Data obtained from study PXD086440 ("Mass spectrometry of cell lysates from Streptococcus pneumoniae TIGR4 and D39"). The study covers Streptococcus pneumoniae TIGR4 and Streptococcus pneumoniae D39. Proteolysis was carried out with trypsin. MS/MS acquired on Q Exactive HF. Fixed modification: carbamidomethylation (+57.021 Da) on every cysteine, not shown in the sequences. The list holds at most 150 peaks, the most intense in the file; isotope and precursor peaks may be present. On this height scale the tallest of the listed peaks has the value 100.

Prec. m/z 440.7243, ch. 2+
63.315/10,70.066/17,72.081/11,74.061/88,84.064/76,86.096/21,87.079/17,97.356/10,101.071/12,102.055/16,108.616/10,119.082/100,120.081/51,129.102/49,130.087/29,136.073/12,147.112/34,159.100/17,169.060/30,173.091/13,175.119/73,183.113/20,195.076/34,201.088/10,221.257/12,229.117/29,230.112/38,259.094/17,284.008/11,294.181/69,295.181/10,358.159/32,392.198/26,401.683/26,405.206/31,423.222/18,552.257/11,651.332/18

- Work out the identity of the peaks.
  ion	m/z
a1+	74.061
y2+	294.181
imm F	120.081
y1-H2O+	129.102
b2+	230.112
y1+	147.112
internal-VEE	358.159
y1-NH3+	130.087
y3+	423.222
y5+	651.332
imm E	102.055
imm Q	101.071
imm V	72.081
y2+ M+1	295.181

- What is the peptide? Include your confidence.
    TQVEEFK | 99%

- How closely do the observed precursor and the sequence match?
  Using the theoretical m/z of 440.7242, one obtains an error of +0.3 ppm.